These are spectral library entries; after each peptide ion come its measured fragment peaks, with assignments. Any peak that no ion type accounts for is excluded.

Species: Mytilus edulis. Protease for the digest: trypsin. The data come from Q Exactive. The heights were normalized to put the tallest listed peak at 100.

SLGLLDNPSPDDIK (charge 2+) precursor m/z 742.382
BEGIN PEAKS
- 129.102 <96> y1-H2O
- 130.086 <26> y1-NH3
- 147.112 <44> y1
- 173.128 <76> a2
- 201.123 <66> b2
- 240.135 <7> b3-H2O
- 258.144 <100> b3
- 260.196 <23> y2
- 328.114 <33> internal PDD
- 342.201 <9> internal LLD
- 343.160 <8> internal LDN
- 441.199 <8> internal PDDI
- 512.194 <25> internal PSPDD
- 587.303 <55> y5
- 674.341 <11> y6
- 771.387 <83> y7
- 885.427 <31> y8
- 1000.458 <50> y9
- 1113.539 <46> y10
- 1283.643 <12> y12
END PEAKS
Match confidence: 99%